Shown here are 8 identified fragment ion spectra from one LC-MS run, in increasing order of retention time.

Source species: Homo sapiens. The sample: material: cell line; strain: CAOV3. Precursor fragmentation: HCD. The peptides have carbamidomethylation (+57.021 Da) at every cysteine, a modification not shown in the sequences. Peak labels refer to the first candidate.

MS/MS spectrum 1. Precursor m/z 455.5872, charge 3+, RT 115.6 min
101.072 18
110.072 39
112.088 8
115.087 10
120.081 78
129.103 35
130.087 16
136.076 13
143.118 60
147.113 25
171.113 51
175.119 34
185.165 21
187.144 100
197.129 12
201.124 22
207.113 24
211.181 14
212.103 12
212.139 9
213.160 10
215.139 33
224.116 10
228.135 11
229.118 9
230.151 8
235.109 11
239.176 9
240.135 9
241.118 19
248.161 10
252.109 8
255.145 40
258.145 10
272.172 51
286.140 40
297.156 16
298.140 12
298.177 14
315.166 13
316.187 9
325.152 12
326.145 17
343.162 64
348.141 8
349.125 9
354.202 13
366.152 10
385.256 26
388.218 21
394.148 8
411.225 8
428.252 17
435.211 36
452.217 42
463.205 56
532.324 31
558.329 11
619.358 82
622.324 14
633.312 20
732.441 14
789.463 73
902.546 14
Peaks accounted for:
175.119 y1 +R
272.172 y2 +P
385.256 y3 +I
532.324 y4 +F
619.358 y5 +S
732.441 y6 +I
789.463 y7 +G
902.546 y8 +I
212.103 b2 +PN
326.145 b3 +N
463.205 b4 +H
633.312 b6 +IG
255.145 y2-NH3
435.211 a4
240.135 internal GIS-H2O
258.145 internal GIS
366.152 internal NNH
110.072 immonium H
112.088 immonium R-NH3
120.081 immonium F
Top candidate: PNNHIGISFIPR
Certainty: very strong
Mods: none | Calculated monoisotopic mass: 1363.7361 Da | Precursor error: +2.7 ppm | Measured neutral mass: 1363.740 Da | Residues the ladder does not order: P1-N2

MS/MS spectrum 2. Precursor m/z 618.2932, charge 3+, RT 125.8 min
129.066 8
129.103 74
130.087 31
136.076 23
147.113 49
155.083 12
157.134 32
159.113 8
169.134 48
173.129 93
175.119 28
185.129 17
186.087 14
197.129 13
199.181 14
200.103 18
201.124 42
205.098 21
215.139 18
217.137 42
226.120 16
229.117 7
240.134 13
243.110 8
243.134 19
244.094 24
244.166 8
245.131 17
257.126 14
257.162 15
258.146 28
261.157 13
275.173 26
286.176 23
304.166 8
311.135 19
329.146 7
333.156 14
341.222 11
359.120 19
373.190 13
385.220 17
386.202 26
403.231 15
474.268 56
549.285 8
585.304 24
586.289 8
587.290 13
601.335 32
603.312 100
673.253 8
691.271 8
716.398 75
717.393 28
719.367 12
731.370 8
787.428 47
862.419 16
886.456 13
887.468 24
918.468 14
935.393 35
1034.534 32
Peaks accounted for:
147.113 y1 +K
275.173 y2 +Q
403.231 y3 +Q
474.268 y4 +A
603.312 y5 +E
716.398 y6 +I
787.428 y7 +A
918.468 y8 +M
245.131 b2 +LM
373.190 b3 +Q
935.393 b8
129.103 y1-H2O
130.087 y1-NH3
257.162 y2-H2O
258.146 y2-NH3
386.202 y3-NH3
585.304 y5-H2O
586.289 y5-NH3
385.220 y7-H2O(2+)
217.137 a2
157.134 internal AI-CO
185.129 internal AI
186.087 internal QG
200.103 internal AQ
205.098 internal GF
215.139 internal IE-CO
243.134 internal IE
244.094 internal NE
257.126 internal QQ
311.135 internal EAQ-H2O
329.146 internal EAQ
333.156 internal QGF
359.120 internal NED
Top candidate: LMQGFNEDMAIEAQQK
Certainty: very strong
Mods: none | Calculated monoisotopic mass: 1851.8495 Da | Precursor error: +4.4 ppm | Measured neutral mass: 1851.858 Da | Residues the ladder does not order: L1-M2, G4-D8

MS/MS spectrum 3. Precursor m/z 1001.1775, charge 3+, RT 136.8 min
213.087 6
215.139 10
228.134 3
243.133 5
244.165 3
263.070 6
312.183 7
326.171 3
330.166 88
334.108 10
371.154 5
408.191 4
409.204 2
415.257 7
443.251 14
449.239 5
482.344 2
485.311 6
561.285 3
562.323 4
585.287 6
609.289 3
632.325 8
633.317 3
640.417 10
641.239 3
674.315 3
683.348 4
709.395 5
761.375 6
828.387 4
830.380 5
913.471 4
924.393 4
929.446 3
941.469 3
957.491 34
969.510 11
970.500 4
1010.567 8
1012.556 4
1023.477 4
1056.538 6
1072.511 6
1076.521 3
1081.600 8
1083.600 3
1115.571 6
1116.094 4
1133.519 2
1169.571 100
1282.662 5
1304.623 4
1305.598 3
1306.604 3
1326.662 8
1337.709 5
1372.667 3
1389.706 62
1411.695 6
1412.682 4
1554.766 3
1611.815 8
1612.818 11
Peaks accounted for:
561.285 y5
632.325 y6 +A
761.375 y7 +E
957.491 y9 +PV
1072.511 y10 +D
1169.571 y11 +P
585.287 y11(2+)
1282.662 y12 +I
1411.695 y13 +E
1611.815 y15 +TV
633.317 y12-NH3(2+)
1372.667 b13-H2O
326.171 internal IPD
330.166 internal TVE
443.251 internal TVEI
609.289 internal PDPVEA
1612.818 y15 isotope
Top candidate: FTVEGAGLTEEQKTVEIPDPVEAGEEVK
Certainty: strong
Mods: none | Calculated monoisotopic mass: 3000.4815 Da | Precursor error: +9.7 ppm | Measured neutral mass: 3000.511 Da | Residues the ladder does not order: F1-K13, T14-V15, P20-V21, G24-K28

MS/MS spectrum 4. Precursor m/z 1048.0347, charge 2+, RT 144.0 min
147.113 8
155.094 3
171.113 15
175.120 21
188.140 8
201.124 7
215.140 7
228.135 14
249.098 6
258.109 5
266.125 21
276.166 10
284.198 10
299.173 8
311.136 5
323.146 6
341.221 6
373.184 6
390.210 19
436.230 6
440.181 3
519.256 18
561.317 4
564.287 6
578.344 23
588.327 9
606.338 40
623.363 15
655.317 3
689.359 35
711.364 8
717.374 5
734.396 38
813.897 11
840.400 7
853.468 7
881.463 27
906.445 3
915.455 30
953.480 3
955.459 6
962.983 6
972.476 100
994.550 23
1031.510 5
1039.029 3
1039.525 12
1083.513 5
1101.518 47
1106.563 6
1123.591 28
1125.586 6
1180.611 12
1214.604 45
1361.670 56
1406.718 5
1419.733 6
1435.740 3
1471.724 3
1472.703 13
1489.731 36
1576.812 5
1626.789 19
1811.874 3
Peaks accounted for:
175.120 y1 +R
276.166 y2 +T
390.210 y3 +N
519.256 y4 +E
689.359 y6 +GI
915.455 y8 +PE
972.476 y9 +G
1101.518 y10 +E
1214.604 y11 +L
1361.670 y12 +F
1489.731 y13 +Q
1626.789 y14 +H
813.897 y14(2+)
1811.874 y16 +GQ
906.445 y16(2+)
962.983 y17(2+) +L
171.113 b2 +GI
284.198 b3 +L
341.221 b4 +G
606.338 b6 +QH
734.396 b7 +Q
881.463 b8 +F
994.550 b9 +L
1123.591 b10 +E
1180.611 b11 +G
1406.718 b13 +PE
1576.812 b15 +GI
373.184 y3-NH3
955.459 y9-NH3
1083.513 y10-H2O
1471.724 y13-H2O
1472.703 y13-NH3
588.327 b6-H2O
717.374 b7-NH3
1106.563 b10-NH3
578.344 a6
853.468 a8
1039.029 parent-H2O(2+)
1039.525 parent-NH3(2+)
266.125 internal QH
299.173 internal LGQ
323.146 internal GQH
436.230 internal LGQH
Top candidate: GILGQHQFLEGPEGIENTR
Certainty: very strong
Mods: none | Calculated monoisotopic mass: 2094.0494 Da | Precursor error: +2.6 ppm | Measured neutral mass: 2094.055 Da | Residues the ladder does not order: G1-I2, P12-E13, G14-I15

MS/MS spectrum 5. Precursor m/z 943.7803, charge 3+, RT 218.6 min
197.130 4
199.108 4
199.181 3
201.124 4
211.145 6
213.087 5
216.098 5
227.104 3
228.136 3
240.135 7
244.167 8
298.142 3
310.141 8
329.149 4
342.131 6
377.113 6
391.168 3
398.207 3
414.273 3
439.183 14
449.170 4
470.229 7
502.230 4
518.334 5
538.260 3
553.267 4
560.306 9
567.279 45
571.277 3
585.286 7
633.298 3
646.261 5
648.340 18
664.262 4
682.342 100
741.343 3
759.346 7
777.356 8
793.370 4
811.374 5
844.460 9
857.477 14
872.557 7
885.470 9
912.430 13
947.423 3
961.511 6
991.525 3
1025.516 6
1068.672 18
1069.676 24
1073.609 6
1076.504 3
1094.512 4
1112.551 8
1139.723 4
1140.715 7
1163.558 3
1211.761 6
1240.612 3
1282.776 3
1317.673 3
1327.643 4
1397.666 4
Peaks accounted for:
244.167 y2 +KP
585.286 y5 +PDE
682.342 y6 +P
811.374 y7 +E
912.430 y8 +T
1025.516 y9 +L
1112.551 y10 +S
1240.612 y11 +Q
1327.643 y12 +S
391.168 b4
777.356 b7 +SWL
470.229 y4-H2O
567.279 y5-H2O
793.370 y7-H2O
646.261 b6-H2O
759.346 b7-H2O
947.423 b9-H2O
1094.512 b10-H2O
199.108 internal EP-CO
201.124 internal LS
213.087 internal PD
216.098 internal SQ
227.104 internal EP
310.141 internal PPD
342.131 internal PDE
439.183 internal EPPD
Top candidate: TAMSSWLSTFTTSTSQSLTEPPDEKP
Certainty: strong
Mods: none | Calculated monoisotopic mass: 2828.3062 Da | Precursor error: +4.5 ppm | Measured neutral mass: 2828.319 Da | Residues the ladder does not order: T1-S4, S5-L7, S8-T14, P22-E24, K25-P26

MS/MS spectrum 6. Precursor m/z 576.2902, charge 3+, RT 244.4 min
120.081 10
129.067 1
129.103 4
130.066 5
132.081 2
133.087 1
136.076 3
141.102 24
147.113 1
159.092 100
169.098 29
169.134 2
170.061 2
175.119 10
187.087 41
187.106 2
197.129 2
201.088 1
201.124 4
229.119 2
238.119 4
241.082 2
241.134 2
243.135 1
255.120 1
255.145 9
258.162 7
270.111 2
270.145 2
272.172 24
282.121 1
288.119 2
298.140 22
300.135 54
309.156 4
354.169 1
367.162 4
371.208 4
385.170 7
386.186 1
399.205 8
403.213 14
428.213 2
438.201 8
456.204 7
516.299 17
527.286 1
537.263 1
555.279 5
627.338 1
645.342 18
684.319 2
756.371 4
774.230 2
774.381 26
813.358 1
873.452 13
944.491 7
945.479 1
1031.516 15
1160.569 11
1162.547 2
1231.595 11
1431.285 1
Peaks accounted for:
175.119 y1 +R
272.172 y2 +P
403.213 y3 +M
516.299 y4 +L
645.342 y5 +E
774.381 y6 +E
873.452 y7 +V
944.491 y8 +A
1031.516 y9 +S
1160.569 y10 +E
1231.595 y11 +A
300.135 b2 +(+42.01)-AW
399.205 b3 +V
255.145 y2-NH3
386.186 y3-NH3
627.338 y5-H2O
756.371 y6-H2O
282.121 b2-H2O
371.208 a3
141.102 internal PA-CO
169.098 internal PA
169.134 internal VP-CO
197.129 internal VP
201.088 internal AE
201.124 internal VE-CO
229.119 internal VE
243.135 internal EL
270.111 internal AES-H2O
288.119 internal AES
298.140 internal PAE
385.170 internal PAES
555.279 internal PAESAV
159.092 immonium W
Top candidate: (+42.01)-AWVPAESAVEELMPR
Certainty: very strong
Mods: acetylation on the N-terminus | Calculated monoisotopic mass: 1725.8396 Da | Precursor error: +5.3 ppm | Measured neutral mass: 1725.849 Da | Residues the ladder does not order: A1-W2

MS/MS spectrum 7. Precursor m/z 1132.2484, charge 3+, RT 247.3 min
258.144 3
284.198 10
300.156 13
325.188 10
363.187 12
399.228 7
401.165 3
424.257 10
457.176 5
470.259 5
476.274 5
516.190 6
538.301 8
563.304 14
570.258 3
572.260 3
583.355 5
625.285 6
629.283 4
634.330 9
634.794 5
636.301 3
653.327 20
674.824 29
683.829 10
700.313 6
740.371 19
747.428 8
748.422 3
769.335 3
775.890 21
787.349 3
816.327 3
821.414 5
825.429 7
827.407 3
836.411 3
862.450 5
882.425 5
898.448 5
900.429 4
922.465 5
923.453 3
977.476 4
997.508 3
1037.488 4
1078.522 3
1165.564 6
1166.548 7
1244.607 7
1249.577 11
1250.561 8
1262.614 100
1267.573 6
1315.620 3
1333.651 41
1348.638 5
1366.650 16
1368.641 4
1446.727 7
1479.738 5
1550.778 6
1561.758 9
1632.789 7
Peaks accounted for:
363.187 y3 +SEK
476.274 y4 +L
563.304 y5 +S
634.330 y6 +A
747.428 y7 +L
862.450 y8 +D
977.476 y9 +D
1078.522 y10 +T
1165.564 y11 +S
1262.614 y12 +P
1333.651 y13 +A
1446.727 y14 +I
1561.758 y15 +D
1632.789 y16 +A
325.188 b3 +PNL
424.257 b4 +V
538.301 b5 +N
653.327 b6 +D
821.414 b8 +PA
922.465 b9 +T
1037.488 b10 +D
1166.548 b11 +E
1267.573 b12 +T
1366.650 b13 +V
1479.738 b14 +L
1550.778 b15 +A
258.144 y2-H2O
1244.607 y12-H2O
1315.620 y13-H2O
636.301 b6-NH3
1249.577 b12-H2O
1250.561 b12-NH3
1348.638 b13-H2O
284.198 internal VLA
300.156 internal LAD
399.228 internal VLAD
401.165 internal PSTD
516.190 internal PSTDD
629.283 internal PSTDDL
Top candidate: PNLVNDPATDETVLAVLADIAPSTDDLASLSEK
Certainty: very strong
Mods: none | Calculated monoisotopic mass: 3393.7039 Da | Precursor error: +5.7 ppm | Measured neutral mass: 3393.723 Da | Residues the ladder does not order: P1-L3, P7-A8, V16-L17, S31-K33

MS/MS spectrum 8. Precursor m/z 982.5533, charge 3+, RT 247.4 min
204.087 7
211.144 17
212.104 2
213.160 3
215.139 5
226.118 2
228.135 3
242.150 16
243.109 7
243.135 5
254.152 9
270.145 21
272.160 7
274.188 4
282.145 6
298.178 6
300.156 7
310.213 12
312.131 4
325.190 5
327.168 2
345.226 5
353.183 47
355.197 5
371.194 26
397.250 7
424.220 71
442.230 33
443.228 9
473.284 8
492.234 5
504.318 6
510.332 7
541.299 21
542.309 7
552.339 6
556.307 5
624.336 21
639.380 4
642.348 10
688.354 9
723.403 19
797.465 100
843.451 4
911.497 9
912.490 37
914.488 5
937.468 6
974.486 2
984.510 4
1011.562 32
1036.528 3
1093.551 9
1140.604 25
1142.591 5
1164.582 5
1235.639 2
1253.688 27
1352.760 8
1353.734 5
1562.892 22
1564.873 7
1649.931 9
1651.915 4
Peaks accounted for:
274.188 y2 +VR
345.226 y3 +A
473.284 y4 +Q
797.465 y7 +PNI
912.490 y8 +D
1011.562 y9 +V
1140.604 y10 +E
1253.688 y11 +L
1352.760 y12 +V
1562.892 y14 +PL
1649.931 y15 +S
270.145 b3 +(+42.01)-GGI
371.194 b4 +T
442.230 b5 +A
541.299 b6 +V
642.348 b7 +T
353.183 b4-H2O
424.220 b5-H2O
624.336 b7-H2O
723.403 b8-H2O
242.150 a3
211.144 internal PL
212.104 internal PN
213.160 internal LV
215.139 internal IT
228.135 internal NI
243.109 internal NQ
243.135 internal LE
254.152 internal GIT-H2O
272.160 internal GIT
298.178 internal LSP
310.213 internal PLV
325.190 internal PNI
443.228 internal TVNQ
552.339 internal PLVLE
Top candidate: (+42.01)-GGITAVTVNQSLLSPLVLEVDPNIQAVR
Certainty: very strong
Mods: acetylation on the N-terminus | Calculated monoisotopic mass: 2944.6233 Da | Precursor error: +5.0 ppm | Measured neutral mass: 2944.638 Da | Residues the ladder does not order: G1-I3, V8-L13, P15-L16, P22-I24, V27-R28